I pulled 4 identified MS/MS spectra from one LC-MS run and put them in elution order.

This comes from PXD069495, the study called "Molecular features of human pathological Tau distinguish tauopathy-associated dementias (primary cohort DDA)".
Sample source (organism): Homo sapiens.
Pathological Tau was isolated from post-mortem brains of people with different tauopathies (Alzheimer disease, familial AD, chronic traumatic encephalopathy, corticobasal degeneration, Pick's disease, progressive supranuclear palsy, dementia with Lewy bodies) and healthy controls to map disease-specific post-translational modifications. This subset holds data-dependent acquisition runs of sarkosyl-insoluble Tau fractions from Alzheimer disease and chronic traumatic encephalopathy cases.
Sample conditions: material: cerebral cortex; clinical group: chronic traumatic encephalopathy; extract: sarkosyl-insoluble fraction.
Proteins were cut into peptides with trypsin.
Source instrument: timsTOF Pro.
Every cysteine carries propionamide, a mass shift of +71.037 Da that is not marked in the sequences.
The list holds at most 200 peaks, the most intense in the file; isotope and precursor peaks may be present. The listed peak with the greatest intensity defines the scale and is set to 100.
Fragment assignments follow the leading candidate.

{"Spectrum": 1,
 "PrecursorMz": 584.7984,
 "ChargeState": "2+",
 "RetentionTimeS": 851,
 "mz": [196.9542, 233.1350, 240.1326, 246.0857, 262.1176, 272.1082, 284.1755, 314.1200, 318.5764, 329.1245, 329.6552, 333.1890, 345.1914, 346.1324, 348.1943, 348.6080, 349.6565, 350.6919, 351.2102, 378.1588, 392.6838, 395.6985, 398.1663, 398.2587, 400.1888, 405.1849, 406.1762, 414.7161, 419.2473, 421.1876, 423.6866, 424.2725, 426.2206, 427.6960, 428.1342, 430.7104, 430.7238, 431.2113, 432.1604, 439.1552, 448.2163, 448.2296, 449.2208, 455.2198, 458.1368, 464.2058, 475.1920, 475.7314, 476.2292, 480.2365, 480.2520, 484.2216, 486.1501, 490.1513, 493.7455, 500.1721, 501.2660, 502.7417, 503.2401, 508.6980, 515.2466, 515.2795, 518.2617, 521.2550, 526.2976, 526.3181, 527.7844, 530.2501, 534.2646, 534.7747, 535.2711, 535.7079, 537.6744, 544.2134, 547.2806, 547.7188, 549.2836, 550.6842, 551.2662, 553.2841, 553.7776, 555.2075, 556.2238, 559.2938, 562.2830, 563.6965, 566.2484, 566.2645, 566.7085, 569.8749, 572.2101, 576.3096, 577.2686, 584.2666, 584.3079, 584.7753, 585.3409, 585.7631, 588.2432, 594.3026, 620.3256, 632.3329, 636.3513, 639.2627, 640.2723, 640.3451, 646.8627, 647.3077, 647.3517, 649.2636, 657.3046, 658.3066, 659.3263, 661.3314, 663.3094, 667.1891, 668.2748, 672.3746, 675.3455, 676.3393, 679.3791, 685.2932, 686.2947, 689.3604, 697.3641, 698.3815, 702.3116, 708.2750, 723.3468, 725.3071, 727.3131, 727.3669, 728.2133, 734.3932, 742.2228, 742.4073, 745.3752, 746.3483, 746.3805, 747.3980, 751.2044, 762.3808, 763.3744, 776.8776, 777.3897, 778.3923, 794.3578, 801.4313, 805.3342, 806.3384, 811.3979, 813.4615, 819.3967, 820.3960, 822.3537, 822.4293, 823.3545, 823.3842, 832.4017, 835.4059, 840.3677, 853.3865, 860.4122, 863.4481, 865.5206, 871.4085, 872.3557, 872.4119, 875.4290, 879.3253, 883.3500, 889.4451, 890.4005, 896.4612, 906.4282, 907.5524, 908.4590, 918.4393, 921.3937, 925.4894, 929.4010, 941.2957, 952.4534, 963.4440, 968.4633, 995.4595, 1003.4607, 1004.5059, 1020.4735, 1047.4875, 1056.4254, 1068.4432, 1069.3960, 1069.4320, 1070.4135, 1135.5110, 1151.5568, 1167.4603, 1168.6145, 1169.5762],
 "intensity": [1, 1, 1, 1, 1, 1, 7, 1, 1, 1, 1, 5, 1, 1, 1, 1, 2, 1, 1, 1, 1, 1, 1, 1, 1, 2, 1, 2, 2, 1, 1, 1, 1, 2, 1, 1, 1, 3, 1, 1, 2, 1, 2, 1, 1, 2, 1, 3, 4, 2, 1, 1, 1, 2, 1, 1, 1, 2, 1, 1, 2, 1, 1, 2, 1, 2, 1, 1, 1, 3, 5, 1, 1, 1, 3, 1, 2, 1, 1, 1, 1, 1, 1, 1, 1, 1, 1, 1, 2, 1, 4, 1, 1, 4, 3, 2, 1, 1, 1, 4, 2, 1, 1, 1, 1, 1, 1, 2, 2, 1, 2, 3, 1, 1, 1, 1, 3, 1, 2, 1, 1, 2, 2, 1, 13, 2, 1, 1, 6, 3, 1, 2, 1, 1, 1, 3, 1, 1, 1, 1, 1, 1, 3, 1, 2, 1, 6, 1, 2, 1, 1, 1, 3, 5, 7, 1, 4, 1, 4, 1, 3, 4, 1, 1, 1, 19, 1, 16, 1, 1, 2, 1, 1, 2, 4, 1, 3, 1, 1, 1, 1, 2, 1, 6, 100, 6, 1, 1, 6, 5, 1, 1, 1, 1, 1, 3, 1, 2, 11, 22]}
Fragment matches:
ion	m/z
y2	284.1755
y4	526.2976
y5	640.3451
y6	697.3641
y7	871.4085
y8	968.4633
y9(2+)	534.2646
y7-H2O	853.3865
y7-NH3(2+)	427.6960
y8-H2O(2+)	475.7314
y8-NH3(2+)	476.2292
b9-H2O(2+)	502.7417
internal-PCGNE	572.2101
b9-H2O(2+) isotope	503.2401
y7 isotope	872.4119
Proposed sequence: TVPCGNELHK, 0.95
Precursor error: +9.9 ppm; Explained intensity: 35%; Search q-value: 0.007

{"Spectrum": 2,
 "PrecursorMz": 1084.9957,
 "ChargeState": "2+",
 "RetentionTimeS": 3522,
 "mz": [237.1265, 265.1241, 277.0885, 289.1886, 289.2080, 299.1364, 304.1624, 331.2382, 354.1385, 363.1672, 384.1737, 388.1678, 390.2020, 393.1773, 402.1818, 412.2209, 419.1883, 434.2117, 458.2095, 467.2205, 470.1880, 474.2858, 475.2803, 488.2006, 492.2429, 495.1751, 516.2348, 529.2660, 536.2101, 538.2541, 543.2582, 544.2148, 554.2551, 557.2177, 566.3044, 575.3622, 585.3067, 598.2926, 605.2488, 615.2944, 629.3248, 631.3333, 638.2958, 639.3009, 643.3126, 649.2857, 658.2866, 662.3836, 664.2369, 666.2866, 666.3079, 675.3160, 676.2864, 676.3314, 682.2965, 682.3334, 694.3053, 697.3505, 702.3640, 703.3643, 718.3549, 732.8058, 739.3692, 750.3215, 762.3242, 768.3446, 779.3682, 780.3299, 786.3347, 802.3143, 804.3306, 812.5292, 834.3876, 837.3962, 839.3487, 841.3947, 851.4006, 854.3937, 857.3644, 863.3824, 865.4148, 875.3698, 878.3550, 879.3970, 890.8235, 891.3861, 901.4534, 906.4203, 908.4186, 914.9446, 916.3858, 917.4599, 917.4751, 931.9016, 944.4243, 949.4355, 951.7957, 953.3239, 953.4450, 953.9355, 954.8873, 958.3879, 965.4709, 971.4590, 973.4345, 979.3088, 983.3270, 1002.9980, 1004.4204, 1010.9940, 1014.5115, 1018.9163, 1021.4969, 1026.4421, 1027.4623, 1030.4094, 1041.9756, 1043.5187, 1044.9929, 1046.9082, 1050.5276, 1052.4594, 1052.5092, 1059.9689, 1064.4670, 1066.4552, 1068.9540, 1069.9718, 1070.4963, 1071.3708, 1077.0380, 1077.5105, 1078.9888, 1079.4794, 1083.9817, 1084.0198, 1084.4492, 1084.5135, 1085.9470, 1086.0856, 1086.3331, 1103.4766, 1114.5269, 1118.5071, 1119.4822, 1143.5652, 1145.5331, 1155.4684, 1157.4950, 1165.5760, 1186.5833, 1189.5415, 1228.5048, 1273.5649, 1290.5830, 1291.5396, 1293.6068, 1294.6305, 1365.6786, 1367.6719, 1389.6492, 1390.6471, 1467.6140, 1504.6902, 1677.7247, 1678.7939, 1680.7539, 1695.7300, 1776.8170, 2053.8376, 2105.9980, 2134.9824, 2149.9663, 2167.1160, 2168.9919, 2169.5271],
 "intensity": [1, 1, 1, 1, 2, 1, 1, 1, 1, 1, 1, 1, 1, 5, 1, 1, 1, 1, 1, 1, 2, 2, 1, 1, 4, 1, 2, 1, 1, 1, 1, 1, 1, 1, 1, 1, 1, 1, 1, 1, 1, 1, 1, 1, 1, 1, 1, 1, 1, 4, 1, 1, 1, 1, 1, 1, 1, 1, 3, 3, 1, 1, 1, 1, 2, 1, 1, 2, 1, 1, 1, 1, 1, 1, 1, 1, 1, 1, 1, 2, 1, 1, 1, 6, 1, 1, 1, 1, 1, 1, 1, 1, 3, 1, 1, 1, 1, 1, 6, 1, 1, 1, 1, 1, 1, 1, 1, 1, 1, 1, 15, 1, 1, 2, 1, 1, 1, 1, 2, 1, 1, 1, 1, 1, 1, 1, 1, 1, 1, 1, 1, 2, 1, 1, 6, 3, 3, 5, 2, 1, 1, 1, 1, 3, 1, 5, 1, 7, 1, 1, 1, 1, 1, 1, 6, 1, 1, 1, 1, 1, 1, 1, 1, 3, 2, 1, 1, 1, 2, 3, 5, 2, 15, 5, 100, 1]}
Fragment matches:
ion	m/z
y3	474.2858
y5	702.3640
y7	917.4751
y8	1014.5115
y9	1143.5652
y10	1290.5830
y11	1389.6492
y13	1677.7247
y14	1776.8170
b3	393.1773
b4	492.2429
b5	666.2866
b6	780.3299
b7	879.3970
b8	1026.4421
b9	1155.4684
b12	1467.6140
b14	1695.7300
y10-NH3	1273.5649
y15-NH3(2+)	944.4243
b6-H2O	762.3242
a2	237.1265
a5	638.2958
a7	851.4006
internal-QVC	402.1818
a5 isotope	639.3009
y11 isotope	1390.6471
Proposed sequence: TYQVCNVM[Oxidation]EPSQNNWLR, 0.99
Precursor error: -0.5 ppm; Explained intensity: 22%; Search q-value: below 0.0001

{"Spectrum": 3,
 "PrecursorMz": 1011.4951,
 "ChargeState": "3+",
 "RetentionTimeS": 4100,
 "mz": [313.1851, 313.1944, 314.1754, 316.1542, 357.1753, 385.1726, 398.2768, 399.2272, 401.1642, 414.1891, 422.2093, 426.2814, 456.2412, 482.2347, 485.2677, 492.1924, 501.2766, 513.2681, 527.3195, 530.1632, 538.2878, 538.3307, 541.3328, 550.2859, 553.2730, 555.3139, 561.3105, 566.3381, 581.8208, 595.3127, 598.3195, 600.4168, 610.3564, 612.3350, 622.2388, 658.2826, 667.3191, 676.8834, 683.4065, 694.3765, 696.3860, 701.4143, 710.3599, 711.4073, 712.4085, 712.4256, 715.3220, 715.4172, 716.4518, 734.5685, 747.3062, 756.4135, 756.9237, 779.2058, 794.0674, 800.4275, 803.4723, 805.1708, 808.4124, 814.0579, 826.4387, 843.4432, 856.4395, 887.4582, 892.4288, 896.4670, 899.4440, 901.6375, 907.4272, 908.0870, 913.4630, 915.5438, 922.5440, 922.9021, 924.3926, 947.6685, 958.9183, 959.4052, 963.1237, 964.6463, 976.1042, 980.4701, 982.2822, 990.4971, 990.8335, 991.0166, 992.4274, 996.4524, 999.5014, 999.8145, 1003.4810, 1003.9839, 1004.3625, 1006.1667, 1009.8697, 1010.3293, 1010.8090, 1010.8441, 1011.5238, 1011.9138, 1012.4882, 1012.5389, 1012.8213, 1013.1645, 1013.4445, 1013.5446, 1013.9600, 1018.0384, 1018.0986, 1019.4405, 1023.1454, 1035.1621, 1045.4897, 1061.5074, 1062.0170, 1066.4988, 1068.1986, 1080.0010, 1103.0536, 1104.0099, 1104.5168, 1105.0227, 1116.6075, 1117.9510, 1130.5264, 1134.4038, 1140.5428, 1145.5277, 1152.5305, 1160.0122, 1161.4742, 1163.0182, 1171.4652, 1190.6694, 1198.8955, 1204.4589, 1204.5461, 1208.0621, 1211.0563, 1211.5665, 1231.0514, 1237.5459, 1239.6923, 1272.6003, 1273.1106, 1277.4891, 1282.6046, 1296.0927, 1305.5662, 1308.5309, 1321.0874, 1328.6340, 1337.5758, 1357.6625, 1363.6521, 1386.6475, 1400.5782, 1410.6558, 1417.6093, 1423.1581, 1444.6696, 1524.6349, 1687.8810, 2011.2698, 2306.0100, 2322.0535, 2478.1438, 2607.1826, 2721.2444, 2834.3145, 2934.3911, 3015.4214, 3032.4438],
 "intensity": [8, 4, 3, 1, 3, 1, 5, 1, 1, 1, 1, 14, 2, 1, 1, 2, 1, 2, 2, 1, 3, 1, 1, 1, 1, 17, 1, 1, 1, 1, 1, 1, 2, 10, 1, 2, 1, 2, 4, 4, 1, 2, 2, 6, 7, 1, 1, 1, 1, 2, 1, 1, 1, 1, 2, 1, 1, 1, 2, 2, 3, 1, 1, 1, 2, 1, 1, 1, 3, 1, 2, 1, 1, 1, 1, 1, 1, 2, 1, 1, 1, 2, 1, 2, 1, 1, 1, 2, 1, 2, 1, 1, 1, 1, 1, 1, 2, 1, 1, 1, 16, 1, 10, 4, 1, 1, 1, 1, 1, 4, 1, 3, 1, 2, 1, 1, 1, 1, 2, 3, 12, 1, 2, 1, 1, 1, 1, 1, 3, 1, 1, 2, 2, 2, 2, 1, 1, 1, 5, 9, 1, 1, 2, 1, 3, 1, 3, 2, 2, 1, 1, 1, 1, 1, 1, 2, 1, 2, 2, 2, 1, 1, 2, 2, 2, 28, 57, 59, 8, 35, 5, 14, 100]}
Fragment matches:
ion	m/z
y5	600.4168
y8	915.5438
y10	1116.6075
y12(2+)	676.8834
y17(2+)	1003.4810
y19(2+)	1104.0099
y20	2322.0535
y21(2+)	1211.0563
y22	2478.1438
y23	2607.1826
y24(3+)	907.4272
y25	2834.3145
b3	313.1851
b5	555.3139
b6	612.3350
b7	711.4073
b8	826.4387
b9	913.4630
b17(2+)	958.9183
y20-H2O(2+)	1152.5305
y22-NH3(2+)	1231.0514
b5-NH3	538.2878
b6-NH3	595.3127
b7-NH3	694.3765
b8-H2O	808.4124
a5	527.3195
a7	683.4065
precursor	3032.4438
internal-NIE	357.1753
internal-IEGV	399.2272
internal-EGVD	401.1642
y17(2+) isotope	1003.9839
y21(2+) isotope	1211.5665
Proposed sequence: VVNIEGVDSNM[Oxidation]CCGTHVSNLSDLQVIK, 0.90
Precursor error: +7.3 ppm; Explained intensity: 58%; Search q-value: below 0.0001

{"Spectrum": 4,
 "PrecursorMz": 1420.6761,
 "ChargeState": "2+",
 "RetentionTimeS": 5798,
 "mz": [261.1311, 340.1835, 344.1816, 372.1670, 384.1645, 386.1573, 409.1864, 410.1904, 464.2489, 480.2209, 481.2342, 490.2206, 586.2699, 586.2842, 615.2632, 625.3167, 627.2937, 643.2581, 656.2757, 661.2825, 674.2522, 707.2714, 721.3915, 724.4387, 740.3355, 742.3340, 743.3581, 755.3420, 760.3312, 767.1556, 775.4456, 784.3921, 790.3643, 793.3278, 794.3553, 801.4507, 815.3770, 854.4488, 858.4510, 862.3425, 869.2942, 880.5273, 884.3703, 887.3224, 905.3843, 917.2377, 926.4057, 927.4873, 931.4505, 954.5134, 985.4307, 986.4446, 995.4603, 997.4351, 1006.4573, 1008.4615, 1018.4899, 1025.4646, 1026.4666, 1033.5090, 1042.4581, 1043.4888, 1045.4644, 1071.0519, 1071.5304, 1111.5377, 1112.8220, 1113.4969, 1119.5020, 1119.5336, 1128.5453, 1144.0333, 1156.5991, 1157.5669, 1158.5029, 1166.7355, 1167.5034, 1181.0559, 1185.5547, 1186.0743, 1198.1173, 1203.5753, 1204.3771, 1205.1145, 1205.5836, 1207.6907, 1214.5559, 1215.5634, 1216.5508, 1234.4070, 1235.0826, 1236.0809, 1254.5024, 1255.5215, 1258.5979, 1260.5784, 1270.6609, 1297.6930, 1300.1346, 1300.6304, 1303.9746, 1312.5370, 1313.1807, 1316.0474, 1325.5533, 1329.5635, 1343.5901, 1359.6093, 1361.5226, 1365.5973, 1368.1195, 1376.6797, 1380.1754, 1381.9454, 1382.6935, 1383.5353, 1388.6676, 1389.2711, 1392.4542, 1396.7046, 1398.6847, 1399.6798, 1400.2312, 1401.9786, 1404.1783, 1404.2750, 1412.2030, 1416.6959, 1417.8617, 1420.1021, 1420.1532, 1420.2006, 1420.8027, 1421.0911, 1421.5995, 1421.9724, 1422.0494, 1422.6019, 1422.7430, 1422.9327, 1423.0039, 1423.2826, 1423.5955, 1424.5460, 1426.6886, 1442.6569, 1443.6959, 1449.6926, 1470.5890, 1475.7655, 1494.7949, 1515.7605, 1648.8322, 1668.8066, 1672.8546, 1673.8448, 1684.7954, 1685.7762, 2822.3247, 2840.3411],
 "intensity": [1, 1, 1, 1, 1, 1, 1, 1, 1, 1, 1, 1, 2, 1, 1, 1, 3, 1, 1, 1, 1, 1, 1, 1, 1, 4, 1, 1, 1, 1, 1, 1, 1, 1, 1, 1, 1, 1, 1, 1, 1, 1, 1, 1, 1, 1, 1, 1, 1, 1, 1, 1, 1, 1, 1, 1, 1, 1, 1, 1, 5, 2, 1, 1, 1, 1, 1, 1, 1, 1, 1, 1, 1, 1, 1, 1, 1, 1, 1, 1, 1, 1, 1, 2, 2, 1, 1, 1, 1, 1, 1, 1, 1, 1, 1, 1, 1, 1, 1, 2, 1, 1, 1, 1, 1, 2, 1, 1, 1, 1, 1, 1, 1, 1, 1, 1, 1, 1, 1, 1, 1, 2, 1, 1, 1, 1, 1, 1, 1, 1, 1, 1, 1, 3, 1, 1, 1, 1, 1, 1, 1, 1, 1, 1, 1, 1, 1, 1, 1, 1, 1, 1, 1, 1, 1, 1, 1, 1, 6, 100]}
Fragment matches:
ion	m/z
y3	409.1864
y4	480.2209
y5	627.2937
y6	755.3420
y8	985.4307
y9	1042.4581
y10	1113.4969
y11	1214.5559
y12	1329.5635
y13	1442.6569
y15	1684.7954
y22(2+)	1185.5547
y23(2+)	1235.0826
b5	586.2699
b7	760.3312
b10	1043.4888
b13	1398.6847
y12-NH3	1312.5370
y21-NH3(2+)	1119.5336
b9-H2O	926.4057
b10-H2O	1025.4646
a3	344.1816
precursor-CH4SO(2+)	1388.6676
precursor	2840.3411
y3 isotope	410.1904
b10-H2O isotope	1026.4666
y11 isotope	1215.5634
Proposed sequence: EIEVDSSPSVLEILDTAGTEQFASM[Oxidation]R, 0.90
Precursor error: -2.0 ppm; Explained intensity: 59%; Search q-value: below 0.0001